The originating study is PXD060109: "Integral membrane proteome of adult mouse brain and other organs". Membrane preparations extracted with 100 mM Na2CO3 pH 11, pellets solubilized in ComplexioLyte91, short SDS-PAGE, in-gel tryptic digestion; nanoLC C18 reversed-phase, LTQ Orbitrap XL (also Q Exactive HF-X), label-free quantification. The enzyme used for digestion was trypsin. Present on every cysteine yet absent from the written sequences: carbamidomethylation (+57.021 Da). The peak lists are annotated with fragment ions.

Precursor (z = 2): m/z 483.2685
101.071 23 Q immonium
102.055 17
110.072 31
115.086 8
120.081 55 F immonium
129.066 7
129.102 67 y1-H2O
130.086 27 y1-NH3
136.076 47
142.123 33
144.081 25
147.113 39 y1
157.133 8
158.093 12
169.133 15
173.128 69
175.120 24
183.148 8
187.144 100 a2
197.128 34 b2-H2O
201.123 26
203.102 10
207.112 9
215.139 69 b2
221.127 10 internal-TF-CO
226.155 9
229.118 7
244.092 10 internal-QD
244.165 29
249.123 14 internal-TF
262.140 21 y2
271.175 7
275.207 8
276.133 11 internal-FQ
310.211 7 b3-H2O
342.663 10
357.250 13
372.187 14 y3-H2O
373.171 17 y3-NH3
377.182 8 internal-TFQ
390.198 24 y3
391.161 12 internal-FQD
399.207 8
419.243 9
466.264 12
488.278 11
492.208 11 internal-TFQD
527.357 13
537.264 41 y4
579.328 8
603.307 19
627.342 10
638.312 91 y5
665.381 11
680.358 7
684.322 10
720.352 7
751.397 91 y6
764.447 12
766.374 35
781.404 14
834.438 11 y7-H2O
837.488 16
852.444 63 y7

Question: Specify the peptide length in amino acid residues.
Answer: Number of residues: 8.

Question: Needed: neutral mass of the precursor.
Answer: The value is 964.522 Da, the product of (m/z − 1.00728) and 2.

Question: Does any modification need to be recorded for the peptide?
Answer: Modifications to report: none.

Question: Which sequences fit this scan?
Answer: ITITFQDK
ID confidence: 0.99

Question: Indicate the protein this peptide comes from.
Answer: Galectin-2 (Lgals2, Q9CQW5), residues 84 to 91.